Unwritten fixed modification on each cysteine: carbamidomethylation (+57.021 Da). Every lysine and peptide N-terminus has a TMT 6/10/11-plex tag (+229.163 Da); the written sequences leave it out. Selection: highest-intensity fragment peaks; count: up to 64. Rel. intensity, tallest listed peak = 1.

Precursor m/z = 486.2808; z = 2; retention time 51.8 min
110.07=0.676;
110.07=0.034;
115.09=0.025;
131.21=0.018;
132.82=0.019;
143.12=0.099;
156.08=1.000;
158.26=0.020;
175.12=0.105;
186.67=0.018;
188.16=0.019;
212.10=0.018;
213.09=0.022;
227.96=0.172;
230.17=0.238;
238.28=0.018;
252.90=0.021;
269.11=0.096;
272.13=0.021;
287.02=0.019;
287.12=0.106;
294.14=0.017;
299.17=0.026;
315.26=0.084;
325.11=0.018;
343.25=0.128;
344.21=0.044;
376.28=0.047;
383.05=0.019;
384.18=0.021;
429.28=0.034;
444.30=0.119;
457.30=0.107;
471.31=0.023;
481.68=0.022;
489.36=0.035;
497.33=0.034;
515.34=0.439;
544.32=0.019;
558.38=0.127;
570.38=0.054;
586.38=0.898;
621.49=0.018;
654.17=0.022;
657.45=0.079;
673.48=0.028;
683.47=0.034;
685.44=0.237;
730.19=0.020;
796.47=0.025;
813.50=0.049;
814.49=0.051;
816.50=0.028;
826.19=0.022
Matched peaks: imm(H) (110.07) | y1 (156.08) | tag ion (230.17) | y2-H2O (269.11) | y2 (287.12) | a1 (315.26) | b1 (343.25) | b2 (444.30) | b3-H2O (497.33) | b3 (515.34) | a4 (558.38) | b4 (586.38) | a5 (657.45) | b5 (685.44)
Top hit: ITAAVMH
Reliability: near certain, 98%
Mods: only the fixed ones
Chemical formula: C40[13C]4H75N10[15N]O11S
Cleavages seen: 6 of 6
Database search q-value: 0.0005
Specificity: one end was not made by the enzyme

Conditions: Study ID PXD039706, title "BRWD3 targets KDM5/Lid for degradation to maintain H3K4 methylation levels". organism=Drosophila melanogaster. Recorded for this sample: material: embryos; time: 18-24 h after egg laying; extract: anti-HA immunoprecipitation; mixed conditions: BRWD3-HA IP and Oregon-R control IP, 3 replicates each. Digested with trypsin. The instrument in this experiment was Orbitrap Fusion; ions were fragmented by HCD.